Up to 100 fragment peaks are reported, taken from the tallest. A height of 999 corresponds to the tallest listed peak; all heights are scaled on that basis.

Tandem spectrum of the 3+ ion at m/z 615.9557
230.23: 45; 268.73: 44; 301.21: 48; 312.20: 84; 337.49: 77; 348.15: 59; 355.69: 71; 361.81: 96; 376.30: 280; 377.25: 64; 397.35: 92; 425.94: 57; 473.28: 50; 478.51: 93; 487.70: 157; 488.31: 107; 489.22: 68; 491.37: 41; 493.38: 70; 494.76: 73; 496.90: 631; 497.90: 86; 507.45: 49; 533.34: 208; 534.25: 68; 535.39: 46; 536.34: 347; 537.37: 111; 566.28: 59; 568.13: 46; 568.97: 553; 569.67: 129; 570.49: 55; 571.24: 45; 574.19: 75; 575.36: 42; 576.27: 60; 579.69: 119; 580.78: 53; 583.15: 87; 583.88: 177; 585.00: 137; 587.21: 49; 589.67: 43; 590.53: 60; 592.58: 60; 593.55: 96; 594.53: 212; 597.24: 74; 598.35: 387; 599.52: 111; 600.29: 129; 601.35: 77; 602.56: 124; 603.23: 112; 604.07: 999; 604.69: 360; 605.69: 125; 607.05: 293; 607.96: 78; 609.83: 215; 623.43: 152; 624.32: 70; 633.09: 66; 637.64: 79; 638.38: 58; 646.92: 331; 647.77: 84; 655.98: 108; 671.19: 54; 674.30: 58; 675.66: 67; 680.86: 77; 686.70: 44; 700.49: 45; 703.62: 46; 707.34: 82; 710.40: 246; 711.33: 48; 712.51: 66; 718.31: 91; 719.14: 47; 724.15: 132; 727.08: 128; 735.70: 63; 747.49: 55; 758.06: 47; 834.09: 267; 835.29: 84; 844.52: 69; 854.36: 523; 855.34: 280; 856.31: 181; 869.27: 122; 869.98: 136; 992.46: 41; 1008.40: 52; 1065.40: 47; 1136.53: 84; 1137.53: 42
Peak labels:
ion	m/z
y1 +K(+229.16)	376.30
y2 +C(+57.02)	536.34
y3 +S	623.43
y3(2+)	312.20
y4 +S	710.40
y8	992.46
y8(2+)	496.90
b4	707.34
b5 +F	854.36
b7 +PG	1008.40
b8 +G	1065.40
b8(2+)	533.34
b9 +A	1136.53
b9(2+)	568.97
b11(2+) +SS	655.98
b11-H2O(2+)	646.92
b3-NH3 or b10-H2O(2+)	603.23
y1 iso1	377.25
y2 iso1	537.37
y3 iso1	624.32
y4 iso1	711.33
b5 iso1	855.34
b9 iso1	1137.53
Possible identities:
* (+229.16)-DC(+57.02)N(+0.98)SFPGGASSC(+57.02)K(+229.16) (fairly high, 95%)
Calculated mass: 1844.8439 Da | Error: +0.8 ppm | Matched intensity: 35% | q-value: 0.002 | Species: Homo sapiens | Stretches of unproven order: D1-S4, P6-G7

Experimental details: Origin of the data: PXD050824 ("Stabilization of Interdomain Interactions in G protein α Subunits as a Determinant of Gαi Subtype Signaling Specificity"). Taxonomy: Homo sapiens. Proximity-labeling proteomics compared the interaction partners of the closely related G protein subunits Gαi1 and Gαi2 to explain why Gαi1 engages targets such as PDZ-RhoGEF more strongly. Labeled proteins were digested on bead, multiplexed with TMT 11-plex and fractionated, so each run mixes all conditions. Digestion protease: trypsin. Tandem mass spectra were obtained on Orbitrap Fusion by means of CID fragmentation. Low-resolution MS/MS; allow 0.5 m/z on fragment masses.